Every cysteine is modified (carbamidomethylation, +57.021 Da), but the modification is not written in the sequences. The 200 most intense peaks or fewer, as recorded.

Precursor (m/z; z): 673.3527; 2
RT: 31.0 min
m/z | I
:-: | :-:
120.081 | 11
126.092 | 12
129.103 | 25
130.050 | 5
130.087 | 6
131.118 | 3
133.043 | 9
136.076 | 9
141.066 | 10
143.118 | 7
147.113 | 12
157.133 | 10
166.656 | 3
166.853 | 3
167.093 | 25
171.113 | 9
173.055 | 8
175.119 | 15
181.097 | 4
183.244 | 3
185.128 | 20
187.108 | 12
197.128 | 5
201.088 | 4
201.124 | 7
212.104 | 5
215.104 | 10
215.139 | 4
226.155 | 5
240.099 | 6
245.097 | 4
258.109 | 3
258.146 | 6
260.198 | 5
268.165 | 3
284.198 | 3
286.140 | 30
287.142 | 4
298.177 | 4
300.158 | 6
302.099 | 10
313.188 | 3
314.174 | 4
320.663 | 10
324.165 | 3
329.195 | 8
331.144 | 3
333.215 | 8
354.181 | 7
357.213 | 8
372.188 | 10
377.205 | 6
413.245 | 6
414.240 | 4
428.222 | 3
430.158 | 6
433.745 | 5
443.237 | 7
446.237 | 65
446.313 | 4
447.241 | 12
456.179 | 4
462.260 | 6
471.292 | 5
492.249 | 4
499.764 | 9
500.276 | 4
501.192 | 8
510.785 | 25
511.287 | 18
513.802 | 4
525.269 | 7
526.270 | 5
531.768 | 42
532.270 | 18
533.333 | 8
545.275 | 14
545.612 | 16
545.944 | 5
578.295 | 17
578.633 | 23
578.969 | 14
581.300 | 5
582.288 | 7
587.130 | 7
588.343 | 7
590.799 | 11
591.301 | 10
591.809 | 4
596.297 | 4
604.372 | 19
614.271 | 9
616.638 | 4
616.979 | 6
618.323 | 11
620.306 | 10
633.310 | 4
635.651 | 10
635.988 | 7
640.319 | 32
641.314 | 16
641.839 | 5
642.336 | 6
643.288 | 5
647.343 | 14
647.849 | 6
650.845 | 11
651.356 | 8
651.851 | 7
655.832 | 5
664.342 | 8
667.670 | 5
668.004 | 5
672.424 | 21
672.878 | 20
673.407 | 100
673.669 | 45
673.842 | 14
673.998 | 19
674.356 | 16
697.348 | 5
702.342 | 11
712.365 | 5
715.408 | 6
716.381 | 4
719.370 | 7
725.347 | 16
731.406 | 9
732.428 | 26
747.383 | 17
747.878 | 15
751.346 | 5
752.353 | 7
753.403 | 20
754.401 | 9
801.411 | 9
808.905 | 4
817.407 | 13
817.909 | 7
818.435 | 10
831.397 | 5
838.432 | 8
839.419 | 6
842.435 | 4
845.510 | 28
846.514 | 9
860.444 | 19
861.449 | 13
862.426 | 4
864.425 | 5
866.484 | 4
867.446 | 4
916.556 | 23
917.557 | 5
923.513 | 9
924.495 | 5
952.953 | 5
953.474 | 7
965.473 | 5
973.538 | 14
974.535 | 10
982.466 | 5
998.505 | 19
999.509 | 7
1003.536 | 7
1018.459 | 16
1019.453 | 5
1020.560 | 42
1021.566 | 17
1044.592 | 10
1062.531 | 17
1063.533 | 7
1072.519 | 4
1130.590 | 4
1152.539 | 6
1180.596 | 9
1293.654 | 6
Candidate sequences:
1. DGEQALQASLSVK	very strong, 99%
Mods: none
Precursor error: +1.7 ppm
Explained intensity: 13%
Cleavages seen: 9 of 12
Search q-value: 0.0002
Order taken from the database: D1-G2, S9-L10, S11-V12
Peak identities: 845.510 y8, 732.428 y7, 129.103 y1-H2O, 916.556 y9, 604.372 y6, 147.113 y1, 302.099 b3, 1044.592 y10, 614.271 b6, 846.514 y8+i, 533.333 y5, 173.055 b2, 333.215 y3, 501.192 b5, 664.342 precursor-H2O^2, 430.158 b4, 715.408 y7-NH3, 130.087 y1-NH3, 917.557 y9+i, 513.802 y10-H2O^2

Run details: Proteins were subjected to digestion with trypsin. Instrument: LTQ Orbitrap Elite, HCD.